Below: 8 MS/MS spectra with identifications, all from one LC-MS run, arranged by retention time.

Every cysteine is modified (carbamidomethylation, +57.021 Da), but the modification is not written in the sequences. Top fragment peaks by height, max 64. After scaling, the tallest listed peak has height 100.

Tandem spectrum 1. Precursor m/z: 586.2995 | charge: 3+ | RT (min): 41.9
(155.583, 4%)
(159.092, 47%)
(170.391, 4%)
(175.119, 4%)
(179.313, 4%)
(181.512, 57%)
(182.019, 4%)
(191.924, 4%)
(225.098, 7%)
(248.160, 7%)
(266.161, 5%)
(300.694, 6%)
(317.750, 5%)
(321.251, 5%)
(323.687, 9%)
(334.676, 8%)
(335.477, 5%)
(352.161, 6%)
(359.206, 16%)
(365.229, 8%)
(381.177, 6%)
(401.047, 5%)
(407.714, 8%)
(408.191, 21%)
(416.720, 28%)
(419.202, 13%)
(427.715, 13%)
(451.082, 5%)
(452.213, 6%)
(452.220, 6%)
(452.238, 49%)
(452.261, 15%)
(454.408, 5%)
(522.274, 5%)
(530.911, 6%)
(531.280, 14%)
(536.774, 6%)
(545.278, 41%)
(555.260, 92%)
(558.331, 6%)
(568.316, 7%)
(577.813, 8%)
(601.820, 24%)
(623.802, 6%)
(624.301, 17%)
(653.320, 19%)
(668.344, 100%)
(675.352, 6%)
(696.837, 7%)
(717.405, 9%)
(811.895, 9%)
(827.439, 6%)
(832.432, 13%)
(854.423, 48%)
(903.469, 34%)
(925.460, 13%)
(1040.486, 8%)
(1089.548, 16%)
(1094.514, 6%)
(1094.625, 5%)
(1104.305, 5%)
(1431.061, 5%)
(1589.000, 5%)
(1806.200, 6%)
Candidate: KVHSPPADAWLFCTK
Confidence: 0.99
Annotated peaks: y2 248.160 | y3 408.191 | y4 555.260 | y5 668.344 | y5 2+ 334.676 | y6 854.423 | y6 2+ 427.715 | y7 925.460 | y8 1040.486 | y11 2+ 653.320 | y12 2+ 696.837 | b3 365.229 | b4 452.261 | b6 2+ 323.687 | b7 717.405 | b7 2+ 359.206 | b8 832.432 | b8 2+ 416.720 | b9 903.469 | b9 2+ 452.238 | b10 1089.548 | b10 2+ 545.278 | b11 2+ 601.820 | b12 2+ 675.352 | y6-NH3 2+ 419.202 | b8-H2O 2+ 407.714 | internal HS 225.098 | internal PPAD 381.177 | internal PPADA 452.213 | immonium W 159.092

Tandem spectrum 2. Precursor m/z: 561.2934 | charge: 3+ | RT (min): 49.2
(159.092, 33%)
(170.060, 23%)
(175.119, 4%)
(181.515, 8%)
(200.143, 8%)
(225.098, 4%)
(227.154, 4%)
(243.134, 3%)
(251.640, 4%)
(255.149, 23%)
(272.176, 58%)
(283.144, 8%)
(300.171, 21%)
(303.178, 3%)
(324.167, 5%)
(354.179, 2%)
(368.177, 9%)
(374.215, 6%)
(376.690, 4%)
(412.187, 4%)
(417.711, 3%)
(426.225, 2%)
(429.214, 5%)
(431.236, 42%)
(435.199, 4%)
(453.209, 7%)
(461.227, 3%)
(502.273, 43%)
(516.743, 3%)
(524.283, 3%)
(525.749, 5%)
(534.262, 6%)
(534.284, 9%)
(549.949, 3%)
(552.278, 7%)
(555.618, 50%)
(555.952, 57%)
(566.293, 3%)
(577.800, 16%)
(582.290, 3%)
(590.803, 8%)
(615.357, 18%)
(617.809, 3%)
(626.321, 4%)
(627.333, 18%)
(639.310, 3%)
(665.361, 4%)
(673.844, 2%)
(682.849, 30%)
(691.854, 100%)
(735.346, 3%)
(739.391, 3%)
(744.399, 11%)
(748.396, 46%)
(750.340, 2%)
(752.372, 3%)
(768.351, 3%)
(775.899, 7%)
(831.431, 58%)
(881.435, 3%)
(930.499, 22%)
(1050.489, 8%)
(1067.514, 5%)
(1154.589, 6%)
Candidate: WLEVSHVSELAGAQR
Confidence: 0.99
Annotated peaks: y1 175.119 | y2 303.178 | y3 374.215 | y4 431.236 | y5 502.273 | y5 2+ 251.640 | y6 615.357 | y7 744.399 | y8 831.431 | y9 930.499 | y10 2+ 534.284 | y11 1154.589 | y11 2+ 577.800 | y12 2+ 627.333 | y13 2+ 691.854 | y14 2+ 748.396 | b2 300.171 | b3 429.214 | b6 752.372 | b6 2+ 376.690 | b7 2+ 426.225 | b9 1067.514 | b9 2+ 534.262 | b10 2+ 590.803 | b11 2+ 626.321 | y13-H2O 2+ 682.849 | y14-H2O 2+ 739.391 | a2 272.176 | parent-NH3 3+ 555.618 | internal SH 225.098 | internal LE 243.134 | internal VSH 324.167 | internal EVSH 453.209 | immonium W 159.092 | parent-NH3 3+ isotope 555.952

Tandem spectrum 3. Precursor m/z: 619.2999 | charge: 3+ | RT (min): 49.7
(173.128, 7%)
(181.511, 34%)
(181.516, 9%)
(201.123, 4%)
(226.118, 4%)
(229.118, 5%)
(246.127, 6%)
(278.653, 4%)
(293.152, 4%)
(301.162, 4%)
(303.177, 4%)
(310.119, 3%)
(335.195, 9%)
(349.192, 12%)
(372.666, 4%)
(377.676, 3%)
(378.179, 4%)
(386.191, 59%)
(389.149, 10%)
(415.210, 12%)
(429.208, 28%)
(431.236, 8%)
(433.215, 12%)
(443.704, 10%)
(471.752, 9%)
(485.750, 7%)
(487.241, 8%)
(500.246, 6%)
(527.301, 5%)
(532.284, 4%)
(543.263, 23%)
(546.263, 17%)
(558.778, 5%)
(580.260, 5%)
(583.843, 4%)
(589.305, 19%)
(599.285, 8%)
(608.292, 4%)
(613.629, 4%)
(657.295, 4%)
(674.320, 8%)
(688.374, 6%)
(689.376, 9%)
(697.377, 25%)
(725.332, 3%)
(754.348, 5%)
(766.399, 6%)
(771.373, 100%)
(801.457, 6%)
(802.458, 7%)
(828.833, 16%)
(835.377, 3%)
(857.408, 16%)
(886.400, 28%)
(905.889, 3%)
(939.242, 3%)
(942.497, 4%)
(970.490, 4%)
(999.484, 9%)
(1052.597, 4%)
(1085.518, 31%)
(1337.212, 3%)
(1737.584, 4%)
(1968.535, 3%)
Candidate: GSRWPLCIDPQDQAGR
Confidence: 0.99
Annotated peaks: y3 303.177 | y4 431.236 | y5 546.263 | y6 674.320 | y7 771.373 | y7 2+ 386.191 | y8 886.400 | y8 2+ 443.704 | y9 999.484 | y9 2+ 500.246 | y10 2+ 580.260 | b3 301.162 | b4 487.241 | b6 697.377 | b6 2+ 349.192 | b7 857.408 | b7 2+ 429.208 | b8 970.490 | b8 2+ 485.750 | b9 1085.518 | b9 2+ 543.263 | y6-NH3 657.295 | y7-NH3 754.348 | y7-NH3 2+ 377.676 | a8 942.497 | parent-NH3 3+ 613.629 | internal ID-CO 201.123 | internal PQ 226.118 | internal ID 229.118 | internal CID 389.149 | internal PLCID 599.285

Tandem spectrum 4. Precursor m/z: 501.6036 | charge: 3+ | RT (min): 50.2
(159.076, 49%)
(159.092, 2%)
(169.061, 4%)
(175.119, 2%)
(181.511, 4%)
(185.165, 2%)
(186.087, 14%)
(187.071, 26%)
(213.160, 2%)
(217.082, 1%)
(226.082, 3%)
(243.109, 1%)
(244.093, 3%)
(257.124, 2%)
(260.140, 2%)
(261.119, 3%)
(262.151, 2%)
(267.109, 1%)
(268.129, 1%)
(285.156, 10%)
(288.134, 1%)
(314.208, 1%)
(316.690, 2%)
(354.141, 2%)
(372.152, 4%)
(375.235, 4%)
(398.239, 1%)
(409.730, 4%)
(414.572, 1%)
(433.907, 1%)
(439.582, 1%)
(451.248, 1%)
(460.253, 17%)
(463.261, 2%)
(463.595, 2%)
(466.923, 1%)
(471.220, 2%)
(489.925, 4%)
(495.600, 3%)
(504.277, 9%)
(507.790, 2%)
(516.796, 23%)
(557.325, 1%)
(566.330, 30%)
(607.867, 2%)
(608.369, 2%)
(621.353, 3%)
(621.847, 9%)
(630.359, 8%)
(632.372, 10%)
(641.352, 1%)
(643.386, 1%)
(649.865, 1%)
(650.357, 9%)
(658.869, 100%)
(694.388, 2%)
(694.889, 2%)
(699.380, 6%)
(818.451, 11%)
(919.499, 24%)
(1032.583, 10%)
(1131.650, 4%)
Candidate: DAGQVITWKELSR
Confidence: 0.99
Annotated peaks: y1 175.119 | y2 262.151 | y3 375.235 | y4 504.277 | y5 632.372 | y5 2+ 316.690 | y6 818.451 | y6 2+ 409.730 | y7 919.499 | y7 2+ 460.253 | y8 1032.583 | y8 2+ 516.796 | y9 1131.650 | y9 2+ 566.330 | y10 2+ 630.359 | y11 2+ 658.869 | y11 3+ 439.582 | y12 2+ 694.388 | y12 3+ 463.261 | b2 187.071 | b3 244.093 | b4 372.152 | b5 471.220 | y7-H2O 2+ 451.248 | y8-H2O 2+ 507.790 | y9-H2O 2+ 557.325 | y10-H2O 2+ 621.353 | y10-NH3 2+ 621.847 | y11-H2O 2+ 649.865 | y11-NH3 2+ 650.357 | b2-H2O 169.061 | b3-H2O 226.082 | b4-H2O 354.141 | a2 159.076 | parent-H2O 3+ 495.600 | internal VI-CO 185.165 | internal GQ 186.087 | internal VI 213.160 | internal AGQ 257.124 | internal TW-CO 260.140 | internal GQV 285.156 | internal TW 288.134 | internal VIT 314.208 | internal GQVI 398.239 | immonium W 159.092 | y12 3+ isotope 463.595 | y12 2+ isotope 694.889

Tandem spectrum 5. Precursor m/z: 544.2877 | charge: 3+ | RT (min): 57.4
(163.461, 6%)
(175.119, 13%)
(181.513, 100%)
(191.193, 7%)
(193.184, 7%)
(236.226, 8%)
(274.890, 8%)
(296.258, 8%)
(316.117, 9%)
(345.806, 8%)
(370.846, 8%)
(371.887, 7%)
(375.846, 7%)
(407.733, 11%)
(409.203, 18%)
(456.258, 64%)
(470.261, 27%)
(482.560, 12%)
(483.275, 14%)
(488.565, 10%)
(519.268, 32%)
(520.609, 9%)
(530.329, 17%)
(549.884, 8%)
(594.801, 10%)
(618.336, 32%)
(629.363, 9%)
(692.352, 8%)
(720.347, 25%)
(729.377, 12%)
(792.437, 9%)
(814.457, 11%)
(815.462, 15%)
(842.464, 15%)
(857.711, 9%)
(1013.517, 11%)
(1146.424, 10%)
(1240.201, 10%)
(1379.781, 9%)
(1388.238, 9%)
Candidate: APWEHVPPVVGWTR
Confidence: 0.90
Annotated peaks: y1 175.119 | y4 519.268 | y5 618.336 | y7 814.457 | y7 2+ 407.733 | y8 2+ 456.258 | y13 3+ 520.609 | b6 720.347 | b7 2+ 409.203 | b9 1013.517 | a6 692.352

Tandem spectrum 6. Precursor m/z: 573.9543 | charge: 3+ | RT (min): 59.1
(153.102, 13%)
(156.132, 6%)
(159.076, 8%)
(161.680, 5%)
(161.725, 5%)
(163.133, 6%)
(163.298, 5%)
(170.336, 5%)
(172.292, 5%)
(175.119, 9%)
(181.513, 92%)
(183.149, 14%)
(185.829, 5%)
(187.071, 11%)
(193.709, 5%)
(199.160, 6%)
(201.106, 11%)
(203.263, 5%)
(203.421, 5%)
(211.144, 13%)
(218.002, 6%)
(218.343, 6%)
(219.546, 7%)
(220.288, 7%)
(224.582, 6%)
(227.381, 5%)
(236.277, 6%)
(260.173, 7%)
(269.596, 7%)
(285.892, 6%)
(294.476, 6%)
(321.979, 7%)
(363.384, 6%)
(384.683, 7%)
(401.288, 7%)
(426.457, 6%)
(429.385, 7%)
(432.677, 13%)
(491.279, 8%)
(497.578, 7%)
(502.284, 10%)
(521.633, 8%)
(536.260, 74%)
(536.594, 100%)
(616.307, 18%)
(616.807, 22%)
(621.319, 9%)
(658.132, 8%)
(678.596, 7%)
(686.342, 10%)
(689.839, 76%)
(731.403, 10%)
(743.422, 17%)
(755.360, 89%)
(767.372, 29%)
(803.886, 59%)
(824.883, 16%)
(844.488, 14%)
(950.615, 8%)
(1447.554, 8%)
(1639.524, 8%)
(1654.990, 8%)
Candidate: LPMFGCRDPMQVLR
Confidence: 0.90
Annotated peaks: y1 175.119 | y6 743.422 | y10 2+ 616.307 | y11 2+ 689.839 | y12 2+ 755.360 | y13 2+ 803.886 | y13 3+ 536.260 | b2 211.144 | a2 183.149 | y13 3+ isotope 536.594 | y10 2+ isotope 616.807

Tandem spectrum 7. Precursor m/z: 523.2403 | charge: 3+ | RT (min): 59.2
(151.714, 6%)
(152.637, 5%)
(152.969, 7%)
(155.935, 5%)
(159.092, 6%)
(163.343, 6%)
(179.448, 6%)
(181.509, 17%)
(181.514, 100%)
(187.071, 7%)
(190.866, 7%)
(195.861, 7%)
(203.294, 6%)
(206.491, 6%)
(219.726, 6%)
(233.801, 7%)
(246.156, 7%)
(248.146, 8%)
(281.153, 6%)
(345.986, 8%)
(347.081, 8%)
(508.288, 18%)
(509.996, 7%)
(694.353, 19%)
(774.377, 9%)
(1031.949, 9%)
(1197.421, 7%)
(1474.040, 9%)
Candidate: DAEALGDMAGEYVAR
Confidence: 0.90
Annotated peaks: y2 246.156 | y4 508.288 | y6 694.353 | b2 187.071

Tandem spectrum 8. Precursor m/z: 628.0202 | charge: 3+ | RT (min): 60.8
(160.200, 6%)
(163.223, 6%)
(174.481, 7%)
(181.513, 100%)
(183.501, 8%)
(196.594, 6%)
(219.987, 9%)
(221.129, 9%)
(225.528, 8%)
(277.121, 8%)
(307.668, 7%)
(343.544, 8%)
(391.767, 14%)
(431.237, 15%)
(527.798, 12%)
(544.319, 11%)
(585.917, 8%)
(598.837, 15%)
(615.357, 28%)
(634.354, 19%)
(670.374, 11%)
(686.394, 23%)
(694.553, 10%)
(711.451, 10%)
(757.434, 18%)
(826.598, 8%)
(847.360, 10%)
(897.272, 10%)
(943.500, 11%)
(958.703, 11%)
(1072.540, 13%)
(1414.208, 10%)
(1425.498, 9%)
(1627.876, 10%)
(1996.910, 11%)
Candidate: RVVDKLVEDAAAALAANR
Confidence: 0.99
Annotated peaks: y4 431.237 | y5 544.319 | y6 615.357 | y7 686.394 | y8 757.434 | y10 943.500 | y11 1072.540 | b6 711.451 | b9 2+ 527.798 | b11 2+ 598.837 | b12 2+ 634.354

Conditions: The sample was prepared from Chlamydomonas reinhardtii. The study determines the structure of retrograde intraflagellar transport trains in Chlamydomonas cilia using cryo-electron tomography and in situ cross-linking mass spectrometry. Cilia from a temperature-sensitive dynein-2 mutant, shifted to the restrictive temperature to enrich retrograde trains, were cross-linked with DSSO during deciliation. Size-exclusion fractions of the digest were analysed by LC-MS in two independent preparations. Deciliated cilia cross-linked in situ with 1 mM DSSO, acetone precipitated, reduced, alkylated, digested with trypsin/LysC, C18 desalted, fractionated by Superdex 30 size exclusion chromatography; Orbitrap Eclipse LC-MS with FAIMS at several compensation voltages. Experimental condition: strain: CC-4422 (dhc1b-3, mt+); genotype: dhc1b-3 temperature-sensitive dynein-2 heavy chain mutant; material: cilia; treatment: 34 °C for 10 hours, in situ DSSO cross-linking; medium: Tris-acetate-phosphate (TAP); extract: DSSO cross-linked peptides, size exclusion chromatography fraction; fraction: SEC B12. Digestion: trypsin. The instrument used was Orbitrap Eclipse.